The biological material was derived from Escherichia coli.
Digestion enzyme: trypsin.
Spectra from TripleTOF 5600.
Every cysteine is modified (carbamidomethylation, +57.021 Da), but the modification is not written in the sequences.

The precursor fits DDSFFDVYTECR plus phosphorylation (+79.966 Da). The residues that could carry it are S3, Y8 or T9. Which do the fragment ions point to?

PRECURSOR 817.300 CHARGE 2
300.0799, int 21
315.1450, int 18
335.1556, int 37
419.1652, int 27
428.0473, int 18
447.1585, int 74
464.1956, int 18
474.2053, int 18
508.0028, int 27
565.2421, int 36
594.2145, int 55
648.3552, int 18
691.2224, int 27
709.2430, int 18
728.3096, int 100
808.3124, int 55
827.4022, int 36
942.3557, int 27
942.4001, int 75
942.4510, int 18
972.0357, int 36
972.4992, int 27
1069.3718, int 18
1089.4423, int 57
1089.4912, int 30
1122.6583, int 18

There is a fit between y5 at 728.3096, y7 at 942.4001 and y8 at 1089.4912 and S3, and none between y5 at 728.3096, y7 at 942.4001 and y8 at 1089.4912 and Y8. S3, not T9, is consistent with y4 at 565.2421, y5 at 728.3096 and y7 at 942.4001. The modified residue is S3: DDS(ph)FFDVYTECR.

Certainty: very strong, 99%
Peak annotations:
b3-H3PO4 300.0799
y2 335.1556
b4-H3PO4 447.1585
y3 464.1956
y4 565.2421
b5-H3PO4 594.2145
b6-H3PO4 709.2430
y5 728.3096
b7-H3PO4 808.3124
y7 942.4001
b8 1069.3718
y8 1089.4912